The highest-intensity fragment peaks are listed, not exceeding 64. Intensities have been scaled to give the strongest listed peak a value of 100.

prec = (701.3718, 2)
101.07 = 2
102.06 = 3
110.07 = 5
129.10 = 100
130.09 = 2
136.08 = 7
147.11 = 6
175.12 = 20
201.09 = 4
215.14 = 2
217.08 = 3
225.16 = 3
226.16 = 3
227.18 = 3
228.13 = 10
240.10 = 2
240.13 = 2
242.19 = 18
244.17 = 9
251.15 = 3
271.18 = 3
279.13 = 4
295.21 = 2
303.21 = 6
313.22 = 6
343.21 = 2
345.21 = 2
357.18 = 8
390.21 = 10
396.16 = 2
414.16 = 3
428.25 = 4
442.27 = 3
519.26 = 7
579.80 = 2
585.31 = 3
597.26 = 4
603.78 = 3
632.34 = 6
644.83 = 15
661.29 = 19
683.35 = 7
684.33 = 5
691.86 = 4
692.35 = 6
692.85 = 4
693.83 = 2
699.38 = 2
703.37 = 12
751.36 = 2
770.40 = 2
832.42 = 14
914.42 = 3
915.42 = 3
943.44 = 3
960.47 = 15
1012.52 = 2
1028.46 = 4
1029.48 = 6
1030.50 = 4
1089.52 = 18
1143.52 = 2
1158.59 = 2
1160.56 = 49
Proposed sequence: LKAEQEALESQR (confidence 99%)
Modifications: none; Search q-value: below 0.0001; Source protein: Centrosome-associated protein 350 (CEP350, Q5VT06); Species: Homo sapiens; Measured neutral mass: 1400.729 Da; Residues whose order the peaks leave open: S10-Q11
Assignments: 175.12 (y1+), 390.21 (y3+), 519.26 (y4+), 632.34 (y5+), 703.37 (y6+), 832.42 (y7+), 960.47 (y8+), 1089.52 (y9+), 1160.56 (y10+), 644.83 (y11++), 242.19 (b2+), 313.22 (b3+), 442.27 (b4+), 770.40 (b7+), 943.44 (y8-NH3+), 1143.52 (y10-NH3+), 225.16 (b2-NH3+), 295.21 (b3-H2O+), 201.09 (internal AE), 217.08 (internal ES), 101.07 (imm(Q)), 102.06 (imm(E))

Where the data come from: Organisms in this study: Homo sapiens and Mus musculus. Enzymatic digestion was performed using trypsin. The instrument used was Q Exactive.